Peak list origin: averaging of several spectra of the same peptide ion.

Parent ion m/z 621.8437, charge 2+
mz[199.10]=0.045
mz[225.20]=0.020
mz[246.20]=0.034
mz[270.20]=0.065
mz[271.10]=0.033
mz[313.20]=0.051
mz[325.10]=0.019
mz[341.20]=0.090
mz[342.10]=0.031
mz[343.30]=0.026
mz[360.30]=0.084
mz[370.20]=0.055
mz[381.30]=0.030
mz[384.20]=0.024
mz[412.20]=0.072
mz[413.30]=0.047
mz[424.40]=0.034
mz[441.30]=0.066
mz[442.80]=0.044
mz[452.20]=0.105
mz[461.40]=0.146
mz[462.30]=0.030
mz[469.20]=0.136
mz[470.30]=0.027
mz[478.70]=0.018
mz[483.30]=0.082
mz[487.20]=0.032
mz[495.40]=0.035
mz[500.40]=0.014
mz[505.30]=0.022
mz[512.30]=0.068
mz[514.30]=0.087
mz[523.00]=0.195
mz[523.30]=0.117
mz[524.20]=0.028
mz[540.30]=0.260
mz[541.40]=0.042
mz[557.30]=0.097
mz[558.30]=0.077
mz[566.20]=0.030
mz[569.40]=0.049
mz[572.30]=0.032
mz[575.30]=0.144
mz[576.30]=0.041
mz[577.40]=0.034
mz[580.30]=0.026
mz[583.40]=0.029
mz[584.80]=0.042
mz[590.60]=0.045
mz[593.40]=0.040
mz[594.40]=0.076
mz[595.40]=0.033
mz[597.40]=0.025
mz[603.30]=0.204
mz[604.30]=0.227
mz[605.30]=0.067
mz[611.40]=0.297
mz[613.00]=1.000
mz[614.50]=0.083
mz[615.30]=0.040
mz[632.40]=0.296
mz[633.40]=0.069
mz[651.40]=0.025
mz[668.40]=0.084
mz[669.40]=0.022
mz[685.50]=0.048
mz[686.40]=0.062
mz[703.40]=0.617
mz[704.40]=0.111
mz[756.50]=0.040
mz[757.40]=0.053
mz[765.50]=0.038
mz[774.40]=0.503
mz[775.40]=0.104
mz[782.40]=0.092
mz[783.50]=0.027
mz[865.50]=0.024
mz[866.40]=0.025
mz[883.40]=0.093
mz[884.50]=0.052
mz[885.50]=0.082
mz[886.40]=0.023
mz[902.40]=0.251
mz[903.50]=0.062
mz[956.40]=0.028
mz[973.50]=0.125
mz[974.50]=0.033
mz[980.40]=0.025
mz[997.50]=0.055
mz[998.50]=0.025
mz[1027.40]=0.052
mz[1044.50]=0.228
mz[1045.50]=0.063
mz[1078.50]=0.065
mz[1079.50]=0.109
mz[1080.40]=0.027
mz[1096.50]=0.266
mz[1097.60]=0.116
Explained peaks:
ion	m/z
y_2	246.20
y_3	360.30
y_4	461.40
y_5	575.30
y_6	632.40
y_7	703.40
y_8	774.40
y_9	902.40
y_10	973.50
y_11	1044.50
y_11²⁺	523.00
b_2	199.10
b_3	270.20
b_4	341.20
b_5	469.20
b_6	540.30
b_7	611.40
b_8	668.40
b_9	782.40
b_10	883.40
b_11	997.50
b_12	1096.50
y_5-H2O	557.30
y_7-NH3	686.40
y_8-NH3	757.40
y_9-NH3	885.50
b_5-NH3	452.20
b_6-NH3	523.30
b_7-H2O	593.40
b_7-NH3	594.40
b_8-NH3	651.40
b_10-H2O	865.50
b_10-NH3	866.40
b_11-NH3	980.40
b_12-H2O	1078.50
b_12-NH3	1079.50
a_4	313.20
a_5	441.30
a_6	512.30
precursor-H2O²⁺	613.00
y_4 iso1	462.30
b_5 iso1	470.30
b_6-NH3 iso1	524.20
b_6 iso1	541.40
y_5 iso1	576.30
b_7-NH3 iso1	595.40
y_6 iso1	633.40
b_8 iso1	669.40
y_7 iso1	704.40
y_8 iso1	775.40
b_9 iso1	783.50
y_9-NH3 iso1	886.40
y_9 iso1	903.50
y_10 iso1	974.50
b_11 iso1	998.50
y_11 iso1	1045.50
b_12-NH3 iso1	1080.40
b_12 iso1	1097.60
First choice: VVAAQAAGNTNVK
Estimated probability: 99%
Modified residues: none
Monoisotopic mass: 1241.6728 Da
Source protein: Lysophospholipase 1 (plb1, P78854)
Location: 453-465
Protein's organism: Schizosaccharomyces pombe
Order not fixed by the main ion series: none

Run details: Sample: Schizosaccharomyces pombe. Precursors were fragmented using CID. Expect fragment mass errors of up to 0.5 m/z.